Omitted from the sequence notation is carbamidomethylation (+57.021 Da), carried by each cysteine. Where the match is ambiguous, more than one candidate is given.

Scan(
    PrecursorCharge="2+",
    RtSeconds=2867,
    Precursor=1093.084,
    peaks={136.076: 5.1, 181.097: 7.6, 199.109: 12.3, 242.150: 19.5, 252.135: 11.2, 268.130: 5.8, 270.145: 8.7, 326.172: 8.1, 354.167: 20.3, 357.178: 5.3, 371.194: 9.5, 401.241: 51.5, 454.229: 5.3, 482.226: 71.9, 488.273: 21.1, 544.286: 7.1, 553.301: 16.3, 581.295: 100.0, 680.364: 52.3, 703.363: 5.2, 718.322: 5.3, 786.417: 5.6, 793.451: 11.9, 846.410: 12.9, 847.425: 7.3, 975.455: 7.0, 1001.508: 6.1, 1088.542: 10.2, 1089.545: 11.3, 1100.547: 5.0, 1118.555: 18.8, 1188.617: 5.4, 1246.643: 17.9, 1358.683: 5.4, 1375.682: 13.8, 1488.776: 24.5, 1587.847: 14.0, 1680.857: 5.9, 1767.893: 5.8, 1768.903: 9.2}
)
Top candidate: QEIQVVLEKPNGFSQSPTAL
Match confidence: very likely
Other contenders: nothing close
Explained intensity: 81%; Source protein: Tuftelin (TUFT1, Q9NNX1); Residues: 135-154; Protein's organism: Homo sapiens; Observed mass: 2184.153 Da; Order not fixed by the main ion series: Q1-I3, Q4-V5, P10-F13, S14-Q15, P17-L20
What each peak is:
181.097 → int PT-H2O
199.109 → int PT
242.150 → int IQ
252.135 → int PTA-H2O
270.145 → int PTA
354.167 → b3-NH3
357.178 → int SPTA
371.194 → b3
401.241 → y4
482.226 → b4-NH3
488.273 → y5
581.295 → b5-NH3
680.364 → b6-NH3
703.363 → y7
793.451 → b7-NH3
1100.547 → y11-H2O
1118.555 → y11
1246.643 → y12
1375.682 → y13
1488.776 → y14
1587.847 → y15
1680.857 → b15-NH3
1767.893 → b16-NH3
1768.903 → b16-NH3 13C

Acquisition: Sample organism: Homo sapiens. The data were collected using HCD fragmentation.